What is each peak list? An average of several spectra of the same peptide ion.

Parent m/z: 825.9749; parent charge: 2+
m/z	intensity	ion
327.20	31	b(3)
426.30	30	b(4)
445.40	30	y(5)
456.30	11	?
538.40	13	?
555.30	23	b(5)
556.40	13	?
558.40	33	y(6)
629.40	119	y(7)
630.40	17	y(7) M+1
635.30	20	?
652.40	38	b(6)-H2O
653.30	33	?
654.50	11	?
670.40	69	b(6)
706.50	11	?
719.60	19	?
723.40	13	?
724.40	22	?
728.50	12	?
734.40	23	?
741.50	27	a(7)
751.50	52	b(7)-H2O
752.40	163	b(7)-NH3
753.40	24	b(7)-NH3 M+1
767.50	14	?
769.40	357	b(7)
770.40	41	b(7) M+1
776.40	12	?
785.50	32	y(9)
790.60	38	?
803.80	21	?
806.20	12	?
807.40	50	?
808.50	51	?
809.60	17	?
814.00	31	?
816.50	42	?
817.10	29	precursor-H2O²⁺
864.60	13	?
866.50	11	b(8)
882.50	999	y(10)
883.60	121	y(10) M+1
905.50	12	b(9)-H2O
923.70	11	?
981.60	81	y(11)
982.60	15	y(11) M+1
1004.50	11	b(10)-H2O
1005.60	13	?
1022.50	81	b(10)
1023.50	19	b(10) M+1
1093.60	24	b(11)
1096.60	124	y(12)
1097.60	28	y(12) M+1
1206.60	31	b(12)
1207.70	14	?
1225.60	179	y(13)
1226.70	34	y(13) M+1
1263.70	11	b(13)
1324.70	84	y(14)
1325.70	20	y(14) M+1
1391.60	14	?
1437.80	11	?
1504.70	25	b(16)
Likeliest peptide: VNIVEDVPGVALGGALK
Chance of being right: 99%
Theoretical neutral mass: 1649.9352 Da | Matched intensity: 84% | Backbone bonds with an ion: 11 of 16 | Residues the ladder does not order: V1-I3, G9-V10, G14-L16

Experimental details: The sample was taken from Schizosaccharomyces pombe. MS2 fragmentation method: CID. Expect fragment mass errors of up to 0.5 m/z.